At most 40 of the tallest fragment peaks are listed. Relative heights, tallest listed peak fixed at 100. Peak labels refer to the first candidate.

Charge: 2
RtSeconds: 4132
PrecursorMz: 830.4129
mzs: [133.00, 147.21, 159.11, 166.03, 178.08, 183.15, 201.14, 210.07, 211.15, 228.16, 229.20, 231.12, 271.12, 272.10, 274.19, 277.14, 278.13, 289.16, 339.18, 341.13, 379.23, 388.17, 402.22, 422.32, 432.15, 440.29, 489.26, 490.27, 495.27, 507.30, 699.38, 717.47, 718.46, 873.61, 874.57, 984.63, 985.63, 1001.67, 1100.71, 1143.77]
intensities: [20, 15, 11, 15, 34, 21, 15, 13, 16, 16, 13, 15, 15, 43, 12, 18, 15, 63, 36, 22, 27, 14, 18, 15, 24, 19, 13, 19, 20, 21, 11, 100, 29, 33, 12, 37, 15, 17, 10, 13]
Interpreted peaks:
y1 +K: 147.21
y3 +TM: 379.23
y4 +Q: 507.30
y6 +PL: 717.47
y8 +GV: 873.61
y9 +Q: 1001.67
y10 +V: 1100.71
b1 +(carb)-D: 159.11
b2 +L: 272.10
b3 +C(cam): 432.15
y4-H2O: 489.26
y4-NH3: 490.27
y6-H2O: 699.38
y6 13C: 718.46
y8 13C: 874.57
Leading candidate: (carb)-DLC(cam)QVQGVPLQTMK - 85% or another sequence or form - 15%
PTMs: carbamylation on the N-terminus and carbamidomethylation on C3 | Molecular formula: C69H118N20O23S2 | Monoisotopic mass: 1658.8120 Da | Bond coverage: 10 of 13 | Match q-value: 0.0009 | Precursor neutral mass: 1658.811 Da

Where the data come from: Protease: trypsin. Peptides were fragmented with HCD. Low-resolution MS/MS; allow 0.5 m/z on fragment masses.